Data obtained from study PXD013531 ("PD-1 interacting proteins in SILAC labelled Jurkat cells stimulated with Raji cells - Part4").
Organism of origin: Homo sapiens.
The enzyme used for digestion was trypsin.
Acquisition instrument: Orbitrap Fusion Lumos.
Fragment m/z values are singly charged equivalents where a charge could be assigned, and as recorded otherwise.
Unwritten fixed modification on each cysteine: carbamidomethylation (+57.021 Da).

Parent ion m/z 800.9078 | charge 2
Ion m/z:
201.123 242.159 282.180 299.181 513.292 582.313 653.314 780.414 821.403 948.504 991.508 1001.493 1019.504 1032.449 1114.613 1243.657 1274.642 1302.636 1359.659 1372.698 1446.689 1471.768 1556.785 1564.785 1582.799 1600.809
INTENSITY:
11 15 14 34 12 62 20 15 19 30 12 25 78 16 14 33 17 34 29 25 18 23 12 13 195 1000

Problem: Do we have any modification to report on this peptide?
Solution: Yes. To report: a heavy SILAC label on R5 and a heavy SILAC label on K14.

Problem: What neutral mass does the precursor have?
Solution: Subtract 1.00728 from the m/z and multiply the result by 2: 1599.801 Da.

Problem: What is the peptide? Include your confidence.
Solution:
#1 EVEER(+10)PAPTPWGSK(+8) (prob. 0.99)

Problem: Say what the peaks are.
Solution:
1600.809,p
1019.504,b9
582.313,y5
299.181,y3
1302.636,b11
1243.657,y11
948.504,y9
1359.659,b12
1372.698,y12
1001.493,b9-H2O
1471.768,y13
653.314,b5
821.403,b7
1446.689,b13
1274.642,a11
780.414,y7
242.159,y2
1114.613,y10
991.508,a9
201.123,a2

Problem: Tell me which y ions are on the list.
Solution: y2, y3, y5, y7, y9, y10, y11, y12 and y13.

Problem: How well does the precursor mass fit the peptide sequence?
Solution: The mass error is -0.1 ppm, as the calculated m/z is 800.9079.